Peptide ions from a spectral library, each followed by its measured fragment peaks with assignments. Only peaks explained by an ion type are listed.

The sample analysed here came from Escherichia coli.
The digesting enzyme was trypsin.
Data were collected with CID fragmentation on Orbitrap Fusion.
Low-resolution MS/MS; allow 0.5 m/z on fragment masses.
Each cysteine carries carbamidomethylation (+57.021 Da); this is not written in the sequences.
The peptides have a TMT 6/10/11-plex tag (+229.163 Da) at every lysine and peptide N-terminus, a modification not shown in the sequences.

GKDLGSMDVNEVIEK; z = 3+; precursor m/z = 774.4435
631.78 Th, 100 b8++ | 802.92 Th, 85 b11++ | 738.45 Th, 68 b10++ | 618.32 Th, 61 y3 | 852.36 Th, 52 b12++
909.10 Th, 47 b13++ | 717.37 Th, 41 y4 | 973.90 Th, 38 b14++ | 505.32 Th, 30 y2 | 681.26 Th, 28 b9++
960.46 Th, 24 y6 | 846.48 Th, 23 y5 | 1059.61 Th, 23 y7 | 380.10 Th, 23 b3++ | 376.37 Th, 20 y1
718.31 Th, 15 y4 isotope | 759.57 Th, 14 b3 | 1060.69 Th, 12 y7 isotope | 508.68 Th, 10 b6++ | 619.14 Th, 10 y3 isotope
961.39 Th, 9 y6 isotope | 1562.75 Th, 8 y12 | 830.51 Th, 8 y13-H2O++ | 847.42 Th, 8 y5 isotope | 574.26 Th, 7 b7++
964.65 Th, 6 b14-H2O++
How sure: 0.99

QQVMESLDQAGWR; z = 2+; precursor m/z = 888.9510
617.22 Th, 100 y5 | 845.40 Th, 80 b5 or y7 | 1160.58 Th, 76 b8 | 486.30 Th, 37 b2 | 585.40 Th, 34 b3
1192.48 Th, 24 y10 | 358.27 Th, 23 b1 | 716.37 Th, 23 b4 | 599.20 Th, 18 y5-H2O
How sure: 0.99

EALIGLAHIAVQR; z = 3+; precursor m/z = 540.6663
517.96 Th, 100 b8++ | 473.27 Th, 64 y4 | 586.33 Th, 56 y5 | 897.53 Th, 54 b7 | 723.47 Th, 49 y6 or b12++
574.48 Th, 37 b9++ | 362.42 Th, 37 y6++ | 713.44 Th, 35 b5 | 898.48 Th, 31 b7 isotope | 587.39 Th, 27 y5 isotope
454.22 Th, 25 y8++ | 474.26 Th, 21 y4 isotope | 826.45 Th, 19 b6 | 794.40 Th, 14 y7 | 402.20 Th, 14 y3
827.43 Th, 11 b6 isotope | 609.77 Th, 11 b10++ | 656.31 Th, 10 b4 | 430.25 Th, 8 b2 | 397.65 Th, 8 y7++ or y11+++
795.38 Th, 8 y7 isotope | 534.67 Th, 8 precursor-H2O+++ | 175.03 Th, 7 y1 | 515.34 Th, 6 a3
How sure: 0.99

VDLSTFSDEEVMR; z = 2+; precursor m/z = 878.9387
663.26 Th, 100 y5 | 444.23 Th, 96 b2 | 870.38 Th, 77 precursor-H2O++ | 1094.53 Th, 74 b8 | 1313.60 Th, 50 y11
1200.57 Th, 28 y10 | 557.29 Th, 27 b3 | 644.30 Th, 23 b4 | 1352.55 Th, 22 b10 | 745.52 Th, 19 b5
1223.50 Th, 18 b9 | 1428.54 Th, 18 y12 | 865.26 Th, 14 y7 | 329.13 Th, 14 b1 | 979.36 Th, 14 b7
How sure: 0.99

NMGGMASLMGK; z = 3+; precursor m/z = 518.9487
561.82 Th, 100 b9++ | 433.34 Th, 80 y2 | 496.18 Th, 42 b8++ | 564.28 Th, 30 y3 | 878.49 Th, 17 b7
376.31 Th, 13 y1 | 565.35 Th, 11 y3 isotope | 590.26 Th, 11 b10++ | 879.37 Th, 10 b7 isotope | 606.37 Th, 3 y10++
991.56 Th, 3 b8
How sure: 0.99

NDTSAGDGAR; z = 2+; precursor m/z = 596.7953
890.36 Th, 100 b7 | 303.14 Th, 48 y3 | 734.26 Th, 30 y8 | 459.18 Th, 30 b2 | 587.99 Th, 28 precursor-H2O++
891.56 Th, 13 b7 isotope | 1018.47 Th, 9 b9 | 735.17 Th, 5 y8 isotope | 718.28 Th, 5 b5 | 947.33 Th, 4 b8
460.15 Th, 4 b2 isotope | 849.33 Th, 4 y9 | 560.25 Th, 4 b3 | 775.34 Th, 3 b6 | 175.07 Th, 3 y1
647.25 Th, 3 b4 | 344.19 Th, 3 b1 | 286.17 Th, 3 y3-NH3 | 873.33 Th, 3 b7-NH3 | 633.23 Th, 2 y7
How sure: 0.99